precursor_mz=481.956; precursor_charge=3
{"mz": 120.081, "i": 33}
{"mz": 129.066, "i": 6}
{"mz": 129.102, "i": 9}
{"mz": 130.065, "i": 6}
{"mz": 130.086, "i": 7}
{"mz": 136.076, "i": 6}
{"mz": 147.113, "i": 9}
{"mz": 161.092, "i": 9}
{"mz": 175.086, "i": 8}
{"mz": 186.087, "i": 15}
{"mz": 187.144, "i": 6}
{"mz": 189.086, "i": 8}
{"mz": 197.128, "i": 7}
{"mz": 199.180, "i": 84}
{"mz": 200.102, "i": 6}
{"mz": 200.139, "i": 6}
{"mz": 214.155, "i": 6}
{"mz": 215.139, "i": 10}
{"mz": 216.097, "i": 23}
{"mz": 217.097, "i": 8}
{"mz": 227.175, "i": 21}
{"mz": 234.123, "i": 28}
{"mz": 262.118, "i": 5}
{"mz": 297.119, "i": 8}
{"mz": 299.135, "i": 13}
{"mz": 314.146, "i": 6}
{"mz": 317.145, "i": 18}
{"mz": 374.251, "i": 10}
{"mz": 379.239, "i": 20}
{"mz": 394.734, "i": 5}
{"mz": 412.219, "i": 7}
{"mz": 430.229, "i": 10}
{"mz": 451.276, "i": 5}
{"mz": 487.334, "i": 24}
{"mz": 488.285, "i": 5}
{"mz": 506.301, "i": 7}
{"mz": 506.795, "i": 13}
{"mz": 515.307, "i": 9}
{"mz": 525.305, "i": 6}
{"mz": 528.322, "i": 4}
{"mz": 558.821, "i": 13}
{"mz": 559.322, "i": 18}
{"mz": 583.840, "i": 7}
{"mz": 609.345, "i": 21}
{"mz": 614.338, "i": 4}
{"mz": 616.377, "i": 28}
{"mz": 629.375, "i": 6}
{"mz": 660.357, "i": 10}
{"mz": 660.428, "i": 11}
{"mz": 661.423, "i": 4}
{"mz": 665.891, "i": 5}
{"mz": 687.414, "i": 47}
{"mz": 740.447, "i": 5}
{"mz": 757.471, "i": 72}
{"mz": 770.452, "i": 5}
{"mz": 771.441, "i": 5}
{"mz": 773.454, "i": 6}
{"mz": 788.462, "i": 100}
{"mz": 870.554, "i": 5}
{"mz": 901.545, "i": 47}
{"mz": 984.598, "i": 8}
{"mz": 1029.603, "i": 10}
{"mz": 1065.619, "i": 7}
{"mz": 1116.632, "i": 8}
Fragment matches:
147.113 y1 +K
374.251 y3 +AR
487.334 y4 +L
616.377 y5 +E
687.414 y6 +A
788.462 y7 +T
394.734 y7++
901.545 y8 +I
451.276 y8++
1029.603 y9 +Q
515.307 y9++
1116.632 y10 +S
558.821 y10++
609.345 y11++ +T
665.891 y12++ +L
227.175 b2 +LL
129.102 y1-H2O
130.086 y1-NH3
770.452 y7-H2O
771.441 y7-NH3
506.301 y9-H2O++
506.795 y9-NH3++
525.305 b5-H2O
199.180 a2
161.092 internal TS-CO
187.144 internal LT-CO
189.086 internal TS
197.128 internal LT-H2O
215.139 internal LT
216.097 internal SQ
299.135 internal TSQ-H2O
317.145 internal TSQ
430.229 internal LTSQ
Top hit: LLTSQITAELARK, 0.99
Backbone bonds with an ion: 11 of 12; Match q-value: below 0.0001; From protein: Protein AAR2 homolog (LOC113500531, A0A7E5W9J9); Taxon: Trichoplusia ni; Neutral mass: 1442.846 Da

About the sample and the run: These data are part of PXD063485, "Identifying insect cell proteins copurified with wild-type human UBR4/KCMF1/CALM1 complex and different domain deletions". The sample derives from Trichoplusia ni. Sample conditions: strain: High Five cells; material: purified recombinant human UBR4/KCMF1/CALM1 complex with copurified insect proteins; extract: HisTrap affinity and size-exclusion purification. Enzyme: trypsin. Acquisition: HCD on Orbitrap Exploris 480.